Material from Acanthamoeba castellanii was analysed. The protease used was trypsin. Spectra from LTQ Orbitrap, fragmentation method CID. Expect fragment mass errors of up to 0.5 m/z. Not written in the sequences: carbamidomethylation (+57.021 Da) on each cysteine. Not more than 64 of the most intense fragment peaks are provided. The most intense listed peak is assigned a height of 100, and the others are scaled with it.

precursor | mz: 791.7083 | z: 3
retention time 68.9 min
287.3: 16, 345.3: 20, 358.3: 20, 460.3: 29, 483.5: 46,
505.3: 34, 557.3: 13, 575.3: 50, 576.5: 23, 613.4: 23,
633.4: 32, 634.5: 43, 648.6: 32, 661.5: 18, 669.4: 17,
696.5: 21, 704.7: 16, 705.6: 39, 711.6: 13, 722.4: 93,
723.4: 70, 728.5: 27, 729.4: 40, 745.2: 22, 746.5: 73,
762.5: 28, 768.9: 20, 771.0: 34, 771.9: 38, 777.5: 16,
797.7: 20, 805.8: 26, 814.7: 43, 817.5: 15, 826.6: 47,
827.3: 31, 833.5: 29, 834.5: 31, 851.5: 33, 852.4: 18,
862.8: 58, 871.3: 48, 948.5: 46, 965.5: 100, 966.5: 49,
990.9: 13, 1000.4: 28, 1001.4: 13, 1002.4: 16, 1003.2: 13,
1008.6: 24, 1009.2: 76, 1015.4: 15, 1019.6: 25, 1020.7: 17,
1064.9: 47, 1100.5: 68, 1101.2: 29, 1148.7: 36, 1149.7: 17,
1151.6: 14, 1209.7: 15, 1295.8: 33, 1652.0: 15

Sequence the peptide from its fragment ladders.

The precursor ion at m/z 791.7083 carries charge 3+, so its neutral mass is 2372.103 Da.

y ladder, read from the C-terminal end, beginning with water plus a proton (19.018):
y 345.3: +326.3 = a gap consistent with Y + Y
y 460.3: +115.0 = D
y 575.3: +115.0 = D
y 722.4: +147.1 = F
y 851.5: +129.1 = E
y 965.5: +114.0 = N
Whole peptide (MH+) minus the last y ion: 1407.6 = an open gap

Series: b; read from: N-terminus; start: a proton (1.007):
b 287.3: +286.3 = an open gap
b 358.3: +71.0 = A
b 505.3: +147.0 = F
b 633.4: +128.1 = K/Q
b 746.5: +113.1 = L/I
b 833.5: +87.0 = S
b 1019.6: +186.1 = W
b 1148.7: +129.1 = E
b 1295.8: +147.1 = F
b 1652.0: +356.2 = an open gap

Given the precursor mass, the b ion at 1295.8 and the y ion at 965.5 break bonds that are 112.8 apart: L/I

Reading, N- to C-terminus: [gap 286.3]AF(K/Q)LSWEFLNEFDD[gap 326.3] (unresolved stretches are given as masses). Mass does not tell L from I, so L stands for either.

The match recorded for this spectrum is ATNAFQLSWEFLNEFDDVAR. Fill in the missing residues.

- ATN: calculated 286.128, observed 286.3
- VAR: calculated 326.207, observed 326.3
Calculated mass 2372.107 Da; observed 2372.103 Da.

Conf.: 0.99
Interpreted peaks: 345.3: y3+, 460.3: y4+, 575.3: y5+, 722.4: y6+, 851.5: y7+, 965.5: y8+, 483.5: y8++, 613.4: y10++, 771.0: y12++, 814.7: y13++, 871.3: y14++, 1008.6: y16++, 1101.2: y18++, 1151.6: y19++, 287.3: b3+, 358.3: b4+, 505.3: b5+, 633.4: b6+, 746.5: b7+, 833.5: b8+, 1019.6: b9+, 1148.7: b10+, 1295.8: b11+, 648.6: b11++, 1652.0: b14+, 826.6: b14++, 1015.4: b17++, 1064.9: b18++, 557.3: y5-H2O+, 728.5: b7-H2O+, 817.5: b14-H2O++, 948.5: b16-H2O++ or y8-NH3+, 576.5: y5+ 13C, 852.4: y7+ 13C, 966.5: y8+ 13C, 1020.7: b9+ 13C, 1149.7: b10+ 13C